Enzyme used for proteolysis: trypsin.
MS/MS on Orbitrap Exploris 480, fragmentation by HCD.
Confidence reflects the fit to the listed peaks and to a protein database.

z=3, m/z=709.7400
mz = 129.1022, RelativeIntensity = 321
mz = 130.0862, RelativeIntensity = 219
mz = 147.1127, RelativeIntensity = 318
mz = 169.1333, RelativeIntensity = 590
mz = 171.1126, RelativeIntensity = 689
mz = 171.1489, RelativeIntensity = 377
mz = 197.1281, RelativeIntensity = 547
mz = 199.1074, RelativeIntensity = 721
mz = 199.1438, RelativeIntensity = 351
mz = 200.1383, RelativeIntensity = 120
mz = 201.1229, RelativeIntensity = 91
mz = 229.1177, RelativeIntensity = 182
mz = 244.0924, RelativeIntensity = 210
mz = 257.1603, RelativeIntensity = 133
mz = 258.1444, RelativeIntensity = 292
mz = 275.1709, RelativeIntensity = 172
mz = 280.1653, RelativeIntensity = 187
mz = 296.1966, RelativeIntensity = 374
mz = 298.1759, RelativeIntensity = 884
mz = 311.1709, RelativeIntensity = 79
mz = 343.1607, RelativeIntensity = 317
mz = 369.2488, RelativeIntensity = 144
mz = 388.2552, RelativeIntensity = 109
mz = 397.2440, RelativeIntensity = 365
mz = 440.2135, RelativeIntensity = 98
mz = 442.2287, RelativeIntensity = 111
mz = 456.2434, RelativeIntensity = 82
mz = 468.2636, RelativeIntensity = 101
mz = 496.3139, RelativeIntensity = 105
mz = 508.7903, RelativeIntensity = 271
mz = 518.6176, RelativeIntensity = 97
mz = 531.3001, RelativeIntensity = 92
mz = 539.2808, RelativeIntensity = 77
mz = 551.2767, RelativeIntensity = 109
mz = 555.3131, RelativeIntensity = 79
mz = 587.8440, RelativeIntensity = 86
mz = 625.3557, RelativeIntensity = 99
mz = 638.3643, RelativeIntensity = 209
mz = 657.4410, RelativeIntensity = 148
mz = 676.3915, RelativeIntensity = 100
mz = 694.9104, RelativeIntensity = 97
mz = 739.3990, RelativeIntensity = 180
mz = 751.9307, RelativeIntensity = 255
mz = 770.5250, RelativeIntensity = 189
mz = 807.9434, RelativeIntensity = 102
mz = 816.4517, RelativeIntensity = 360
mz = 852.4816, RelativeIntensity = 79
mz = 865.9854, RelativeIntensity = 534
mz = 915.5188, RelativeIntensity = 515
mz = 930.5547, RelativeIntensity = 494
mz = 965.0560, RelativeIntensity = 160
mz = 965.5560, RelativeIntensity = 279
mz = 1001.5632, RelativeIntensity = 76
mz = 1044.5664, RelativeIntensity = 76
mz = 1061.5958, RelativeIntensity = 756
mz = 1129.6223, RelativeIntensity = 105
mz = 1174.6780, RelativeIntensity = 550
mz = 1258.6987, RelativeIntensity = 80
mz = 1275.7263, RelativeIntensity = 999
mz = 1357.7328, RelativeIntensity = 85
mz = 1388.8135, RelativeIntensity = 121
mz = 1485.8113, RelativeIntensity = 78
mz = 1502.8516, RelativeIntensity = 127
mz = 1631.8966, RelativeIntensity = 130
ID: TPVVVENITLMC(+57.02)LRILQK
Reliability: almost certain, 99%
PTMs: carbamidomethylation on C12
Elemental formula: C94H167N25O26S2
Monoisotopic mass: 2126.1956 Da
Precursor mass error: +1.2 ppm
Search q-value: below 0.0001
Precursor neutral mass: 2126.198 Da
Order not shown by the fragments: T1-P2, R14-I15
Assignments: {"129.1022": "y1-H2O+", "130.0862": "y1-NH3+", "147.1127": "y1+", "169.1333": "int PV-CO", "171.1126": "a2+", "171.1489": "int VV-CO", "197.1281": "int PV", "199.1074": "b2+", "199.1438": "int VV", "201.1229": "int VE-CO", "229.1177": "int VE", "244.0924": "int EN", "257.1603": "y2-H2O+", "258.1444": "y2-NH3+", "275.1709": "y2+", "280.1653": "b3-H2O+", "296.1966": "int PVV", "298.1759": "b3+", "343.1607": "int VEN", "369.2488": "a4+", "388.2552": "y3+", "397.2440": "b4+", "442.2287": "int VVEN", "456.2434": "int VENI", "496.3139": "b5+", "531.3001": "y8++", "587.8440": "y9++", "625.3557": "b6+", "638.3643": "y10++", "657.4410": "y5+", "694.9104": "y11++", "739.3990": "b7+", "751.9307": "y12++", "770.5250": "y6+", "807.9434": "y13-NH3++", "816.4517": "y13++", "852.4816": "b8+", "865.9854": "y14++", "915.5188": "y15++", "930.5547": "y7+", "965.0560": "y16++", "965.5560": "y16++ isotope", "1044.5664": "y8-NH3+", "1061.5958": "y8+", "1174.6780": "y9+", "1258.6987": "y10-NH3+", "1275.7263": "y10+", "1388.8135": "y11+", "1502.8516": "y12+", "1631.8966": "y13+"}